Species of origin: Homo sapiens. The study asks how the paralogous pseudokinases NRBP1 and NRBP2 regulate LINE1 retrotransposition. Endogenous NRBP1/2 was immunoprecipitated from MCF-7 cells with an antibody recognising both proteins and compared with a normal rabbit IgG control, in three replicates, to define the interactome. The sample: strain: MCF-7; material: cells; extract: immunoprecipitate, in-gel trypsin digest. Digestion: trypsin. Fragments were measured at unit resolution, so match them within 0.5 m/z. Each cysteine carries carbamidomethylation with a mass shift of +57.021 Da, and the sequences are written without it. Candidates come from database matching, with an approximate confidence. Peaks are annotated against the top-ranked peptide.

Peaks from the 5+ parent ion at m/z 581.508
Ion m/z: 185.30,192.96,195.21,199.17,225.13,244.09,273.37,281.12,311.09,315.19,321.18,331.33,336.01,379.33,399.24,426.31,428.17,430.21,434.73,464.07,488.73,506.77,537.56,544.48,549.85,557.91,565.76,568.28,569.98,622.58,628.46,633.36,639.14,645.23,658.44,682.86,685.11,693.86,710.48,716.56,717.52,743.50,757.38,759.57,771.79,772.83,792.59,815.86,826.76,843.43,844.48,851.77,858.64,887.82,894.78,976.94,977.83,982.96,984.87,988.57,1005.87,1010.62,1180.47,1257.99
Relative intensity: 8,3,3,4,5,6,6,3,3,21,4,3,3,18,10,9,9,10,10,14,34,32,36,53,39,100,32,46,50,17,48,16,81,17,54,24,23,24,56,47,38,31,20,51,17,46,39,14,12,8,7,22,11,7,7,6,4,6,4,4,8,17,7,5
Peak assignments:
ion	m/z
y2	244.09
y3	315.19
y4	430.21
y6	658.44
y7	757.38
y7(2+)	379.33
y8	858.64
y14(2+)	693.86
b13(2+)	759.57
b13(3+)	506.77
b14(2+)	815.86
b14(3+)	544.48
b15(2+)	851.77
b15(3+)	568.28
b18(3+)	645.23
b19(3+)	682.86
b20(3+)	716.56
b22(3+)	792.59
y10-H2O	1010.62
y14-H2O(2+)	685.11
Best candidate: [Delta:H(2)C(2)]-KNHEEEVKGLQAQIASSGLTVEVDAPK, 65%; else anything else, 35%